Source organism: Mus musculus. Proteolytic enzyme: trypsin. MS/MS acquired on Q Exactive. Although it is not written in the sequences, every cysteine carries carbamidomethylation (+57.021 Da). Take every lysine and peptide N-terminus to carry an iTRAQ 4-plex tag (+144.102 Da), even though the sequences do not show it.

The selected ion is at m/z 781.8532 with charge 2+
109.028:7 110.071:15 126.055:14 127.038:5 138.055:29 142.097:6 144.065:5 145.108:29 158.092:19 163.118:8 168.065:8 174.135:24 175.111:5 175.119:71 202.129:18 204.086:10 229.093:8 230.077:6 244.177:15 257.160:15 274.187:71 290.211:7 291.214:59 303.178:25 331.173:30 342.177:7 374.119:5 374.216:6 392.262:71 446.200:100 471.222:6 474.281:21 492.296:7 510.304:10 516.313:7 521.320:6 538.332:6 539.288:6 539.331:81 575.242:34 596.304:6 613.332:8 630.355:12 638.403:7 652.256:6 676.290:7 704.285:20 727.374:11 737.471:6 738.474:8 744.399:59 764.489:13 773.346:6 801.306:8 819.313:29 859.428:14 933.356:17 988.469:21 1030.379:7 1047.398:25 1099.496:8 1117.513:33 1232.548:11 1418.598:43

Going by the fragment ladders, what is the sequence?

Precursor record: m/z 781.8532 | charge 2+ | neutral mass 1561.692 Da.

y ions read from the C-terminal end; the starting point is water plus a proton (19.018):
y1 175.119: +156.101 = R
y2 274.187: +99.068 = V
y4 516.313: +242.126 = a gap that fits E + L/I (order open)
y5 630.355: +114.042 = N
y6 744.399: +114.044 = N
y7 859.428: +115.029 = D
y8 988.469: +129.041 = E
y9 1117.513: +129.044 = E
y10 1232.548: +115.035 = D
The whole peptide (MH+) lies 330.15 above the last y ion, matching a gap that fits A + D, or E + G, after taking off the terminal +144.10 (order open)

Reading the b ions from the N-terminus, with a proton (1.007) as the start:
b1 202.129: +201.122 = G with the terminal +144.10
b2 331.173: +129.044 = E
b3 446.200: +115.027 = D
b4 575.242: +129.042 = E
b5 704.285: +129.043 = E
b6 819.313: +115.028 = D
b7 933.356: +114.043 = N
b8 1047.398: +114.042 = N

These steps get as far as GEDEEDNN<gap 242.126>VR, leaving the gaps open.

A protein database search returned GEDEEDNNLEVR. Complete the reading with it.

The gap of 242.126 is LE, calculated 242.127.
The whole peptide comes to 1561.698 Da, against 1561.692 measured.

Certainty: 0.99
Peak assignments: 175.119 (y(1)); 274.187 (y(2)); 516.313 (y(4)); 630.355 (y(5)); 744.399 (y(6)); 859.428 (y(7)); 988.469 (y(8)); 1117.513 (y(9)); 1232.548 (y(10)); 202.129 (b(1)); 331.173 (b(2)); 446.200 (b(3)); 575.242 (b(4)); 704.285 (b(5)); 819.313 (b(6)); 933.356 (b(7)); 1047.398 (b(8)); 158.092 (y(1)-NH3); 257.160 (y(2)-NH3); 613.332 (y(5)-NH3); 727.374 (y(6)-NH3); 1099.496 (y(9)-H2O); 801.306 (b(6)-H2O); 1030.379 (b(8)-NH3); 174.135 (a(1)); 303.178 (a(2)); 676.290 (a(5)); 773.346 (parent-NH3++); 229.093 (NN internal); 230.077 (DN internal); 342.177 (NNL internal); 374.119 (EDE internal); 471.222 (NNLE internal); 145.108 (cleaved tag)